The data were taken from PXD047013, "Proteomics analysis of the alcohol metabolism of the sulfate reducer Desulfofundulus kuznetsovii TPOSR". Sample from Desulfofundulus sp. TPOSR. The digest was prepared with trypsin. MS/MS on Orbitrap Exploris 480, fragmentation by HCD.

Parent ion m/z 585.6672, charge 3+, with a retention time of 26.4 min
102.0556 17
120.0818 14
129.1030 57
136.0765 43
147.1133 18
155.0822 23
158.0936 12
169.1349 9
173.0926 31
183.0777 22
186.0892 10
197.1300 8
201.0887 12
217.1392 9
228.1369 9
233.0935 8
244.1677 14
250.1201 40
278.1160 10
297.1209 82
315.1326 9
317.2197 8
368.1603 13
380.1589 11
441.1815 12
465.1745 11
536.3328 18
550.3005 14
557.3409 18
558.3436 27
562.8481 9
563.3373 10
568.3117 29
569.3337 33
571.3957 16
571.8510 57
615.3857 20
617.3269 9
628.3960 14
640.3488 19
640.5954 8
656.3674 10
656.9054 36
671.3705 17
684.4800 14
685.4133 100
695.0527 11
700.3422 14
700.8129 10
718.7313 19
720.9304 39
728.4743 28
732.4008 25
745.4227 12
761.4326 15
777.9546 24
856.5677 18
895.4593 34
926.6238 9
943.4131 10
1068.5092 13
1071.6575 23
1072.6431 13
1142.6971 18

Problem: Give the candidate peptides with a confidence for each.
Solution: EANAGGIASQKLANLGIK
Match probability: 0.99

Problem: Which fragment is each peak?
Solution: 147.1133 y1 +K | 317.2197 y3 +GI | 615.3857 y6 +ANL | 728.4743 y7 +L | 856.5677 y8 +K | 1071.6575 y10 +SQ | 536.3328 y10 2+ | 1142.6971 y11 +A | 571.8510 y11 2+ | 628.3960 y12 2+ +I | 656.9054 y13 2+ +G | 685.4133 y14 2+ +G | 720.9304 y15 2+ +A | 777.9546 y16 2+ +N | 201.0887 b2 +EA | 315.1326 b3 +N | 129.1030 y1-H2O | 562.8481 y11-H2O 2+ | 563.3373 y11-NH3 2+ | 183.0777 b2-H2O | 297.1209 b3-H2O | 368.1603 b4-H2O | 102.0556 a1 | 173.0926 a2 | 158.0936 internal-AN-CO | 186.0892 internal-AN | 228.1369 internal-NL

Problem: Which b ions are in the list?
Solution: b2 and b3.

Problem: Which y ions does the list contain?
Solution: y1, y3, y6, y7, y8, y10, y11, y12, y13, y14, y15 and y16.